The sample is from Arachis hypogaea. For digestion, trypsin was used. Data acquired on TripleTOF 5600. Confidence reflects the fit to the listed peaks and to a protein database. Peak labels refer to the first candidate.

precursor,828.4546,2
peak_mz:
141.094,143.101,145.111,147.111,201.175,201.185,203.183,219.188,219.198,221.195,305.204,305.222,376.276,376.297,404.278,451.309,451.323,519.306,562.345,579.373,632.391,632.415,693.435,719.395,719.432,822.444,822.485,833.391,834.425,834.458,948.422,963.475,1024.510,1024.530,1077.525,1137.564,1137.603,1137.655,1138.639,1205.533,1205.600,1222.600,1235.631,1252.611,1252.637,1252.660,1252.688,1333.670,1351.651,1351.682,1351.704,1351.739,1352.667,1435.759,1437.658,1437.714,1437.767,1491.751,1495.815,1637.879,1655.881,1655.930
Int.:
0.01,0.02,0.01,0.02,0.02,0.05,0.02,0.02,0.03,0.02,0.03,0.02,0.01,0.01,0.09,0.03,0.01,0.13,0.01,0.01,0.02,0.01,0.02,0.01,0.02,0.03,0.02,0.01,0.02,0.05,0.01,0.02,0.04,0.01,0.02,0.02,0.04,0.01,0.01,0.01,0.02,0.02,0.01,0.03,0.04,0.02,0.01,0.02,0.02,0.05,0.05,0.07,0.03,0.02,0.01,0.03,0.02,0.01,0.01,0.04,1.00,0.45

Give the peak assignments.
451.323	y1 +K(itraq8)
579.373	y2 +Q
1024.530	y6
1137.603	y7 +I
1252.637	y8 +D
404.278	b1 +(itraq8)-V
519.306	b2 +D
632.391	b3 +I
719.432	b4 +S
834.458	b5 +D
963.475	b6 +E
1077.525	b7 +N
1205.600	b8 +Q
562.345	y2-17

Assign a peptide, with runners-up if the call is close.
(itraq8)-VDISDENQK(itraq8)
Match confidence: 99%

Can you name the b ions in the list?
b1, b2, b3, b4, b5, b6, b7 and b8.

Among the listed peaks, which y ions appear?
y1, y2, y6, y7 and y8.

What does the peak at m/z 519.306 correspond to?
The peak at m/z 519.306 belongs to b2, i.e. the first 2 residues (VD), charge 1+.

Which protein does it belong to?
Elongation factor 1-gamma (Ahy_B08g089274, A0A444XX41), residues 412 to 420 (shared; other genes: 3).